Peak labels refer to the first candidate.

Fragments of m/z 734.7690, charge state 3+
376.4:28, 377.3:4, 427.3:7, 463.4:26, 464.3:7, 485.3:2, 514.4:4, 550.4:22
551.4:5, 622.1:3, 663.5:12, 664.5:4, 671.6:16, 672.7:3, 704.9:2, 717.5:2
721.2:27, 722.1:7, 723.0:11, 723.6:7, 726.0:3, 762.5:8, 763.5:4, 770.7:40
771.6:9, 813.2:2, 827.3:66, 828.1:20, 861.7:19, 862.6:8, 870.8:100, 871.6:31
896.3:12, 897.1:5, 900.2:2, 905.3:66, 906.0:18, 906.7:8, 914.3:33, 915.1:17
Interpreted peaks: y1 = 376.4, y2 = 463.4, y3 = 550.4, y4 = 663.5, y5 = 762.5, y12(2+) = 723.6, b10(2+) = 622.1, b11(2+) = 671.6, b12(2+) = 721.2, b13(2+) = 770.7, b14(2+) = 827.3, b15(2+) = 870.8, b16(2+) = 914.3, b16-H2O(2+) = 905.3, y6 or b15-H2O(2+) = 861.7, y1 isotope = 377.3, y3 isotope = 551.4, y4 isotope = 664.5, y5 isotope = 763.5
Assignment: (tmt)-VYHAGEVLSGVVVISSK(tmt), 99%
PTMs: a TMT 6/10/11-plex tag on the N-terminus and a TMT 6/10/11-plex tag on K17
Chemical formula: C95[13C]8H170N22[15N]2O28
Share of listed intensity explained: 73%
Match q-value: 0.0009
Protein match: Vacuolar protein sorting-associated protein 26C (VPS26C, O14972)
Order taken from the database: V1-G5, E6-G10

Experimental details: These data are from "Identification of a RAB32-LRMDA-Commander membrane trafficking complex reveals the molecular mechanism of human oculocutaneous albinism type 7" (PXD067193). Sample: Homo sapiens. The sample: material: GFP-trap pulldown from cultured cells; treatment: GFP-trap pull-down; method: TMT 10plex, high-pH fractionated, SPS-MS3, Proteome Discoverer result file. Cleavage enzyme: trypsin. The technique used to fragment the peptides was CID. Fragment masses are of low resolution, good to about 0.5 m/z.